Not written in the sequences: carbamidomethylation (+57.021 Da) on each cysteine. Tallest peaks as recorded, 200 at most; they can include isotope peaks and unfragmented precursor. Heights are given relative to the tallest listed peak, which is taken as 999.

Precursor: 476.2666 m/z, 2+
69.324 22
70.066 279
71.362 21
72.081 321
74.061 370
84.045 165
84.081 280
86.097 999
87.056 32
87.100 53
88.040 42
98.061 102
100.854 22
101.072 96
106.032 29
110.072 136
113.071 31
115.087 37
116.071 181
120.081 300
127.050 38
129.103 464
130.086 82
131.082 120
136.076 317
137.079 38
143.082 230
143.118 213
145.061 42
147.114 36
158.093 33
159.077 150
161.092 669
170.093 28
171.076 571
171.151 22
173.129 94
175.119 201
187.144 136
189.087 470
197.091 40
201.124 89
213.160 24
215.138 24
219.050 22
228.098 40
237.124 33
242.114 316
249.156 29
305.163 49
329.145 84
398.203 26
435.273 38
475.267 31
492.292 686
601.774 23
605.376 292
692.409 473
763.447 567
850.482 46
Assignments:
* 86.097 = immonium L/I
* 492.292 = y4
* 161.092 = a2
* 171.076 = b2-H2O
* 763.447 = y7
* 692.409 = y6
* 189.087 = b2
* 74.061 = a1
* 242.114 = b3-H2O
* 120.081 = immonium F
* 605.376 = y5
* 175.119 = y1
* 159.077 = internal-SA
* 131.082 = internal-SA-CO
* 173.129 = internal-SL-CO
* 201.124 = internal-SL
* 329.145 = b4-H2O
* 87.100 = immonium L/I M+1
* 305.163 = y2-NH3
* 850.482 = y8
* 435.273 = y3
* 158.093 = y1-NH3
Assignment: TSASLGLFR
Est. probability: 99%
Lower-ranked matches: none close
Formula: C42H70N12O13
Calculated monoisotopic mass: 950.5185 Da
Intensity explained: 64%
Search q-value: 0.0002
Neutral mass: 950.519 Da

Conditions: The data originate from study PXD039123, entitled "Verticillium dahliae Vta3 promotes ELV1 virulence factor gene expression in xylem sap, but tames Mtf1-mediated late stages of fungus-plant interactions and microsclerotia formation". Taxon: Verticillium dahliae JR2. Sample conditions: strain: JR2; material: mycelium; medium: potato dextrose medium; time: 5 days growth; extract: GFP-Trap pull-down eluate. The protease used was trypsin. The instrument used was Q Exactive HF. Peaks come from MaxQuant's processed lists, in which most multiply charged fragments are given as 1+.